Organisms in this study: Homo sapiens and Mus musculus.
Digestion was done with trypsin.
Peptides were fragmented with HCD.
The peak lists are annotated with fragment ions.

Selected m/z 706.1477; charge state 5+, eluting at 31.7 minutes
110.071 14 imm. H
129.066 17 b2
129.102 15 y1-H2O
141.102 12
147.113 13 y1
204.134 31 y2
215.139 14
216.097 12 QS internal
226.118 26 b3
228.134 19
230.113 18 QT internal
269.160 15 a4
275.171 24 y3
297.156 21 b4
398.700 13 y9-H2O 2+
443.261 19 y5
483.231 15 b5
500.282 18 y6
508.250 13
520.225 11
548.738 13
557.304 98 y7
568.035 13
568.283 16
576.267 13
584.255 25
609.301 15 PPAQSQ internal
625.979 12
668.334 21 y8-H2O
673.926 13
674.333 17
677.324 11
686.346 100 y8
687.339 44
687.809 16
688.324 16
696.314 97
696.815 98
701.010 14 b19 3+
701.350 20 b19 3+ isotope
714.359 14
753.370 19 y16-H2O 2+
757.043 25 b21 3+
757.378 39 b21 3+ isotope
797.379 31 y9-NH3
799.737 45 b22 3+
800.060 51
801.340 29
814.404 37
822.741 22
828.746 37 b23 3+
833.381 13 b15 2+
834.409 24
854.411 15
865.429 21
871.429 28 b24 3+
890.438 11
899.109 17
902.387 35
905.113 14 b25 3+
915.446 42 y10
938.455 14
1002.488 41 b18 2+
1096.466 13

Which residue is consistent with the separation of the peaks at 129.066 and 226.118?
The distance between the peaks is 97.052, which fits the residue mass of proline (P), 97.053.

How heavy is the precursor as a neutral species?
3525.702 Da, found by subtracting 1.00728 from the m/z and multiplying the difference by 5.

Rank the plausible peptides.
* AGPAWMVTRNEGHEEKPLPPAQSQTQEGGPAAGK - very strong

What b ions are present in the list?
b2, b3, b4, b5, b15, b18, b19, b21, b22, b23, b24 and b25.

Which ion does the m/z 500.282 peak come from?
You are looking at y6 at m/z 500.282, which corresponds to the last 6 residues (GPAAGK), charge 1+.